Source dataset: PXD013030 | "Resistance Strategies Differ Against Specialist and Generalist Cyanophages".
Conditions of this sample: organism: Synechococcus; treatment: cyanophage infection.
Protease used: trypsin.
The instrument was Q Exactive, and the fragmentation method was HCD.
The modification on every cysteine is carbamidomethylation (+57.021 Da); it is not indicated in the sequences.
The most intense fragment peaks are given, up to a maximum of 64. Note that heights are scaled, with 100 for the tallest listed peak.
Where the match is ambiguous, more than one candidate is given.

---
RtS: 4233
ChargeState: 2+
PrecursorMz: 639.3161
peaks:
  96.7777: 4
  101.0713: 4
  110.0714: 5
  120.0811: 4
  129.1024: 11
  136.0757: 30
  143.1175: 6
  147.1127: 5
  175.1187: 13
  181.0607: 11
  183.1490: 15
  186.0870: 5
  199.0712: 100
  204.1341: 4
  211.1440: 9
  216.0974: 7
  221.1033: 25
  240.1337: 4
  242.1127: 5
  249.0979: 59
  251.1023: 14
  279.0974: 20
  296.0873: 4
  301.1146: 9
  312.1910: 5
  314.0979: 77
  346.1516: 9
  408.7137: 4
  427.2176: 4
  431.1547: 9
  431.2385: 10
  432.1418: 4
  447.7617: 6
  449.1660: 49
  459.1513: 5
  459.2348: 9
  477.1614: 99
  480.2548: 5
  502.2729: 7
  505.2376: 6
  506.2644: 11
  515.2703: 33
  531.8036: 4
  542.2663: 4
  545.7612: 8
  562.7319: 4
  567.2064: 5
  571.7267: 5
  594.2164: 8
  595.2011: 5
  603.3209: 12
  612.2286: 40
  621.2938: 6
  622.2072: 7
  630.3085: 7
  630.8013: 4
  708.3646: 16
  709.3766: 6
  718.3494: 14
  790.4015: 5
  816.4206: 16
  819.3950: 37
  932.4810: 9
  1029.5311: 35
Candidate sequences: {"[Gln->pyro-Glu]-QHPLTDTAANAR": 0.99}
Formula: C53H84N18O19 | Calculated monoisotopic mass: 1276.6160 Da | Mass error: +1.3 ppm | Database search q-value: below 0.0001 | Measured neutral mass: 1276.618 Da
Annotated peaks: 101.0713: immonium Q; 110.0714: immonium H; 175.1187: y1+; 221.1033: a2+; 249.0979: b2+; 312.1910: internal PLT; 346.1516: b3+; 427.2176: internal PLTD; 431.2385: y4+; 459.2348: b4+; 502.2729: y5+; 506.2644: y10-H2O++; 515.2703: y10++; 542.2663: b5-H2O+; 603.3209: y6+; 630.3085: p-H2O++; 630.8013: p-NH3++; 718.3494: y7+; 819.3950: y8+; 932.4810: y9+; 1029.5311: y10+